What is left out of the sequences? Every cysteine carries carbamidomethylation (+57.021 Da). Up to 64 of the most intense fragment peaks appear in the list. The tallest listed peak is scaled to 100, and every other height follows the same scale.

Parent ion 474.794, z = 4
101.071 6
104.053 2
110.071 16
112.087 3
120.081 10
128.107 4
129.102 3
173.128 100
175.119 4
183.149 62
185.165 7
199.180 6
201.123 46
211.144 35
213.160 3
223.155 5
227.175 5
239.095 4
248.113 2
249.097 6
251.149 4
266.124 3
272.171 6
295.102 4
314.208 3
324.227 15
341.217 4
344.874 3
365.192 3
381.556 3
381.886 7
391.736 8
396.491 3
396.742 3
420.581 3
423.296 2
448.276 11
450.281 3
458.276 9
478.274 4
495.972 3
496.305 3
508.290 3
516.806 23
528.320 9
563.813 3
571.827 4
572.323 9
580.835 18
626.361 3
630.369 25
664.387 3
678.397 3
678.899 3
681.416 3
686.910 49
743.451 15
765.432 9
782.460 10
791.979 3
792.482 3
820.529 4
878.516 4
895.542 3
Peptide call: SLLPILVQHITGPVRPR (confident, 99%)
Chemical formula: C87H150N26O21
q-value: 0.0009
Source protein: Myb-binding protein 1A (MYBBP1A, Q9BQG0)
Observed mass: 1895.147 Da
Ion assignments: {"imm(Q)": 101.07, "imm(H)": 110.07, "imm(R-NH3)": 112.09, "a_2": 173.13, "y_1": 175.12, "internal LP-CO": 183.15, "internal LV-CO": 185.17, "internal LL-CO": 199.18, "b_2": 201.12, "internal LP": 211.14, "internal LV": 213.16, "internal HI-CO": 223.16, "internal LL": 227.18, "internal HI": 251.15, "internal QH": 266.12, "y_2": 272.17, "b_3": 314.21, "internal LLP": 324.23, "internal LVQ": 341.22, "y_9+++": 344.87, "internal VQH": 365.19, "y_7++": 391.74, "y_14++++": 396.49, "y_14++++ M+1": 396.74, "y_11+++": 420.58, "internal PILV": 423.30, "y_8++": 448.28, "internal PVRP": 450.28, "y_12+++": 458.28, "internal LVQH": 478.27, "y_13+++": 495.97, "y_13+++ M+1": 496.31, "y_9-NH3++": 508.29, "y_9++": 516.81, "y_14+++": 528.32, "y_10-H2O++": 571.83, "y_10-NH3++": 572.32, "y_10++": 580.84, "y_11++": 630.37, "y_6-NH3": 664.39, "y_12-NH3++": 678.40, "y_12-NH3++ M+1": 678.90, "y_6": 681.42, "y_12++": 686.91, "y_13++": 743.45, "y_7-NH3": 765.43, "y_7": 782.46, "y_14++": 791.98, "y_14++ M+1": 792.48, "y_8-NH3": 878.52, "y_8": 895.54}

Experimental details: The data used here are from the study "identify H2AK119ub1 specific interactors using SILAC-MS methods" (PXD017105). Material from Homo sapiens was analysed. The sample: strain: HEK293T; material: nuclear extract pull-down; extract: mononucleosome pull-down, in-gel digest; bait: H2AK119ub1 mononucleosome and unmodified H2A mononucleosome mixed. Digestion enzyme: trypsin. The fragmentation method was HCD, and the measurements were made on Q Exactive.